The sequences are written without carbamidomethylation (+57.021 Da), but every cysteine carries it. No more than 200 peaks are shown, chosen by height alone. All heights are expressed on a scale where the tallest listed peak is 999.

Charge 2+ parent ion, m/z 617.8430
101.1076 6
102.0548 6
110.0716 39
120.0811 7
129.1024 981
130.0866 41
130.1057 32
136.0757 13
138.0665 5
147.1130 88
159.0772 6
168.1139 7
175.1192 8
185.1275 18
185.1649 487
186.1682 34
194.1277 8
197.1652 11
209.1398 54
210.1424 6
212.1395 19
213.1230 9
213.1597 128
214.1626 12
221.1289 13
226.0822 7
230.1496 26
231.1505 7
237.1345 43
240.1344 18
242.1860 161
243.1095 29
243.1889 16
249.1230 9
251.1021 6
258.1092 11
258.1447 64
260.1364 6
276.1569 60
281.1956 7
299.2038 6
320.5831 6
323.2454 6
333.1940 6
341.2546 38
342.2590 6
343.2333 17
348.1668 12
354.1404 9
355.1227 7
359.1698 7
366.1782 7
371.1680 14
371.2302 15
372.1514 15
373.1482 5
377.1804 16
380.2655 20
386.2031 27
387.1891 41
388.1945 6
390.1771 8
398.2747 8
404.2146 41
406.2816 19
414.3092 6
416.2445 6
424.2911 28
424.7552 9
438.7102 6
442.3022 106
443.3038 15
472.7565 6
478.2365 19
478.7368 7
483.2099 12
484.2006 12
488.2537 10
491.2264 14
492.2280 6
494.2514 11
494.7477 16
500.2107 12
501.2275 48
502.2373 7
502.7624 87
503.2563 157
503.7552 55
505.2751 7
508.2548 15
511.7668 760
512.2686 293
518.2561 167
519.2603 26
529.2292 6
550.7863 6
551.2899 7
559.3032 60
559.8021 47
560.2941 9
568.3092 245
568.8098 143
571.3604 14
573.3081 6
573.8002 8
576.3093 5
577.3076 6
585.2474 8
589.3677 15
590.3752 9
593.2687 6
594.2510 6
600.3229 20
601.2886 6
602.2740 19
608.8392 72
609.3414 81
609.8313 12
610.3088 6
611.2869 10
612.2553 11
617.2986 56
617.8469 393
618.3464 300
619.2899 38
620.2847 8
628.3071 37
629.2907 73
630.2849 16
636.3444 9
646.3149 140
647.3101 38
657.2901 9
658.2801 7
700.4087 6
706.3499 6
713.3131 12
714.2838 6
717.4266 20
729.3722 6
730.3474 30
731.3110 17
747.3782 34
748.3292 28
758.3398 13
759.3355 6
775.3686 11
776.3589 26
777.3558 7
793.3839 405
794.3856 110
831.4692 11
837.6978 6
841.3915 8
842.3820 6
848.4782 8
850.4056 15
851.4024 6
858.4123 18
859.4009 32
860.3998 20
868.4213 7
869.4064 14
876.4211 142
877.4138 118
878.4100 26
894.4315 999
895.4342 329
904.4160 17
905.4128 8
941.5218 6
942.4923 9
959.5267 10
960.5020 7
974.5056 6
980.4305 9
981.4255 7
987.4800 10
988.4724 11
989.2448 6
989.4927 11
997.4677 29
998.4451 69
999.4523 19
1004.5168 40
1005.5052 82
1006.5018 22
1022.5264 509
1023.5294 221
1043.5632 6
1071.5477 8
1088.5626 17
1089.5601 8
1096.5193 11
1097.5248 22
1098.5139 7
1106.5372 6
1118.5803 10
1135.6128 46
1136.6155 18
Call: VLKTFQNQEK (0.99)
Formula: C55H91N15O17
Monoisotopic mass: 1233.6717 Da
Precursor mass error: -0.2 ppm
Share of listed intensity explained: 85%
Backbone bonds with an ion: 9 of 9
Order not shown by the fragments: none
Annotation:
101.1076,imm K
102.0548,imm E
120.0811,imm F
129.1024,y1-H2O
130.0866,y1-NH3
130.1057,y1-H2O M+1
147.1130,y1
185.1649,a2
186.1682,a2 M+1
212.1395,int KT-H2O
213.1597,b2
214.1626,b2 M+1
221.1289,int TF-CO
230.1496,int KT
231.1505,int KT M+1
242.1860,int LK
243.1095,int QN
243.1889,int LK M+1
249.1230,int TF
258.1092,int QE
258.1447,y2-H2O
276.1569,y2
323.2454,b3-H2O
341.2546,b3
342.2590,b3 M+1
343.2333,int LKT
354.1404,int NQE-H2O
359.1698,int TFQ-H2O
371.1680,int QNQ
372.1514,int NQE
377.1804,int TFQ
386.2031,y3-H2O
387.1891,y3-NH3
388.1945,y3-NH3 M+1
390.1771,int FQN
404.2146,y3
414.3092,a4
416.2445,b7(2+)
424.2911,b4-H2O
438.7102,y7-H2O(2+)
442.3022,b4
443.3038,b4 M+1
491.2264,int TFQN
492.2280,int TFQN M+1
500.2107,int QNQE
501.2275,y4-NH3
502.7624,y8-H2O(2+)
503.2563,y8-NH3(2+)
503.7552,y8-NH3(2+) M+1
505.2751,int KTFQ
511.7668,y8(2+)
512.2686,y8(2+) M+1
518.2561,y4
519.2603,y4 M+1
559.3032,y9-H2O(2+)
559.8021,y9-H2O(2+) M+1
568.3092,y9(2+)
568.8098,y9(2+) M+1
571.3604,b5-H2O
589.3677,b5
590.3752,b5 M+1
608.8392,prec-H2O(2+)
609.3414,prec-H2O(2+) M+1
617.8469,prec(2+)
618.3464,prec(2+) M+1
628.3071,y5-H2O
629.2907,y5-NH3
646.3149,y5
700.4087,b6-NH3
717.4266,b6
775.3686,y6-H2O
776.3589,y6-NH3
777.3558,y6-NH3 M+1
793.3839,y6
794.3856,y6 M+1
831.4692,b7
876.4211,y7-H2O
894.4315,y7
895.4342,y7 M+1
941.5218,b8-H2O
959.5267,b8
1004.5168,y8-H2O
1005.5052,y8-NH3
1006.5018,y8-NH3 M+1
1022.5264,y8
1023.5294,y8 M+1
1071.5477,b9-NH3
1118.5803,y9-NH3
1135.6128,y9
1136.6155,y9 M+1
Probable second peptide in the scan: HVEYEVSSQR (2+), giving y1 175.1192, b2 237.1345, b3 366.1782, y5 576.3093, b5 658.2801, y7 868.4213, y9 1096.5193

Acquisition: Sample details: run type: standard. Ions fragmented via HCD. The peptides are synthetic standards.